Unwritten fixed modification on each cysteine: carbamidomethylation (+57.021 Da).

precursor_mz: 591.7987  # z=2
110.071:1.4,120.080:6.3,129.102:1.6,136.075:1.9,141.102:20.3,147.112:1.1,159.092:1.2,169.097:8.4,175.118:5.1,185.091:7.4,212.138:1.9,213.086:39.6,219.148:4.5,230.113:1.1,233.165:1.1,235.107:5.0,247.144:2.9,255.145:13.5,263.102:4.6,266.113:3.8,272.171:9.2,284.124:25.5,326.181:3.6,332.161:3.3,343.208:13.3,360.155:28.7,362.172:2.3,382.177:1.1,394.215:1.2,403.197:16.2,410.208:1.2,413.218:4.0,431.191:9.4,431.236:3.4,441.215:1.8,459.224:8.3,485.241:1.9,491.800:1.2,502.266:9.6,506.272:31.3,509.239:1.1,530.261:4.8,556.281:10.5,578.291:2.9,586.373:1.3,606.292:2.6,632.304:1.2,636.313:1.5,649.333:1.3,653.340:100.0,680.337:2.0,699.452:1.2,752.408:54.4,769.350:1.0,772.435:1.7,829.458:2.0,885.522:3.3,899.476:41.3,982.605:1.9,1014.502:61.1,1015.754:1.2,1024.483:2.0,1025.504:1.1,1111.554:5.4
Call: APDFVFYAPR [near certain, 99%]
Chemical formula: C58H79N13O14; Calculated monoisotopic mass: 1181.5869 Da; Error: -3.5 ppm; Intensity explained: 93%; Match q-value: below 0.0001; Observed mass: 1181.583 Da; Residues whose order the peaks leave open: none
Annotated peaks: 120.080 immonium F; 136.075 immonium Y; 141.102 a2; 169.097 b2; 175.118 y1; 185.091 internal PD-CO; 213.086 internal PD; 219.148 internal FV-CO; 235.107 internal YA; 247.144 internal FV; 255.145 y2-NH3; 263.102 internal DF; 266.113 b3-H2O; 272.171 y2; 284.124 b3; 326.181 y3-NH3; 332.161 internal YAP; 343.208 y3; 360.155 internal PDF; 362.172 internal DFV; 382.177 internal FYA; 394.215 internal FVF; 403.197 a4; 410.208 internal VFY; 431.191 b4; 459.224 internal PDFV; 502.266 a5; 506.272 y4; 509.239 internal DFVF; 530.261 b5; 556.281 y9 2+; 606.292 internal PDFVF; 636.313 y5-NH3; 653.340 y5; 752.408 y6; 769.350 internal PDFVFY; 899.476 y7; 1014.502 y8; 1111.554 y9

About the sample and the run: Organism(s): Homo sapiens. Sample conditions: material: retinal pigment epithelium, organelle-enriched fraction; clinical group: early AMD (Minnesota Grading System stage 2). Proteolysis: trypsin. Instrument = Orbitrap Fusion Lumos.